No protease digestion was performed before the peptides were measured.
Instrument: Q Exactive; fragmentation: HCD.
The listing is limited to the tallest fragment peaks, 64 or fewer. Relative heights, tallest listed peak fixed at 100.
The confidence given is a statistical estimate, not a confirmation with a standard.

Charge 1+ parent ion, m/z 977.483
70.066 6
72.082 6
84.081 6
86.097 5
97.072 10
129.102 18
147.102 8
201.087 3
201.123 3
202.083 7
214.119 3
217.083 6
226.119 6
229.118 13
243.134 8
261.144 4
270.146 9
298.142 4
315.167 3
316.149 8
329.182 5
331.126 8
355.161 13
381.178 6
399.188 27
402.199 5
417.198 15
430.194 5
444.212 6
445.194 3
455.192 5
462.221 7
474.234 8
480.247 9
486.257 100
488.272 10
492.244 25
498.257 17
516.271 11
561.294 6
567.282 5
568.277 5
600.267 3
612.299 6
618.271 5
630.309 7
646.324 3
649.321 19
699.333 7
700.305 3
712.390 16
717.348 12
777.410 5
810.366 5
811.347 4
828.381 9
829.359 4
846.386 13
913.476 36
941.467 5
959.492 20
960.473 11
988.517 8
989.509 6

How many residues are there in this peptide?
9 residues in total.

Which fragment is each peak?
- 72.082: imm V
- 86.097: imm L/I
- 201.123: a2
- 229.118: b2
- 243.134: y2-H2O
- 261.144: y2
- 315.167: internal TVN
- 316.149: b3
- 331.126: internal NSE
- 399.188: b4-H2O
- 402.199: internal STVN
- 417.198: b4
- 430.194: internal VNSE
- 444.212: y4-H2O
- 445.194: y4-NH3
- 462.221: y4
- 488.272: a5
- 498.257: b5-H2O
- 516.271: b5
- 561.294: y5
- 612.299: b6-H2O
- 630.309: b6
- 699.333: b7-H2O
- 700.305: b7-NH3
- 717.348: b7
- 828.381: b8-H2O
- 829.359: b8-NH3
- 846.386: b8

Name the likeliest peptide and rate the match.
{"VESTVNSEL": "99%"}